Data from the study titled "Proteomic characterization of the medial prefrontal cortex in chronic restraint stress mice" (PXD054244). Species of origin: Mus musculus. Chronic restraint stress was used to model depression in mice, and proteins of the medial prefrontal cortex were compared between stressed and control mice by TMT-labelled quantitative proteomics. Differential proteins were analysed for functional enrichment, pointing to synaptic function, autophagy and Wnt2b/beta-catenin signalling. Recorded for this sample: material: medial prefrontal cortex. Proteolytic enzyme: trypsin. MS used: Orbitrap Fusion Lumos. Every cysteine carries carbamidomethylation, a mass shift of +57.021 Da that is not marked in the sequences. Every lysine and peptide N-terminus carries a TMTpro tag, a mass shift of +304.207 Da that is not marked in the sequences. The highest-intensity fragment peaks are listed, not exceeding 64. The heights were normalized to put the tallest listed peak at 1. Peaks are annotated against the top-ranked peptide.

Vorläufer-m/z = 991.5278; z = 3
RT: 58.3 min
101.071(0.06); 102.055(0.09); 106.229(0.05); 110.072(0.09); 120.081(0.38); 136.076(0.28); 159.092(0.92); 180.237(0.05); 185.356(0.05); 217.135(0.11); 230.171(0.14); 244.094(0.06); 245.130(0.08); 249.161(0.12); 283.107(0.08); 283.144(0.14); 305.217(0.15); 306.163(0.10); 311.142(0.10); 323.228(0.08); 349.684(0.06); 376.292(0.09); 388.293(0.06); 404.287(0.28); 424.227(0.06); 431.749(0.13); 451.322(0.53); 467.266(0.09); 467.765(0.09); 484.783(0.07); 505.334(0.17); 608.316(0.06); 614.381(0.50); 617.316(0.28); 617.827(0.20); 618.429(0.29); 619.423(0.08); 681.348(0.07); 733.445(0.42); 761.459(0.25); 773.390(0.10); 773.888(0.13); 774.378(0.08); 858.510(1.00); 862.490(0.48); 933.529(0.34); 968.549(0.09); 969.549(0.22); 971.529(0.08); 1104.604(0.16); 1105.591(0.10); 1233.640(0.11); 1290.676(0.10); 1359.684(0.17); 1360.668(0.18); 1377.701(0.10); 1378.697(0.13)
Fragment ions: {"y4": 858.510, "W immonium": 159.092, "y1": 451.322, "y2": 614.381, "b5": 862.490, "b4": 733.445, "F immonium": 120.081, "b6": 933.529, "b3": 618.429, "b1": 404.287, "Y immonium": 136.076, "y3": 761.459, "y5-17": 969.549, "b11-17": 1360.668, "b11-18": 1359.684, "b2": 505.334, "b8": 1104.604, "cleaved tag": 305.217, "internal FY-28": 283.144, "b11 M+1": 1378.697, "b9": 1233.640, "internal PF-28": 217.135, "internal FY": 311.142, "b10": 1290.676, "b11": 1377.701, "a1": 376.292, "E immonium": 102.055, "internal PF": 245.130, "internal NE": 244.094, "Q immonium": 101.071, "internal FYI": 424.227}
What it could be:
1. VTLDEAGNEGSWFYIQPFYK: 90%
Modified residues: only the fixed ones; Monoisotopic mass: 2971.5253 Da; Mass error: +12.2 ppm; Matched intensity: 76%; Bonds covered: 14 of 19; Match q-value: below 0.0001; Protein: Inositol 1,4,5-trisphosphate-gated calcium channel ITPR1 (Itpr1, P11881); Organism: Mus musculus; Residues the ladder does not order: G7-N8, W12-Q16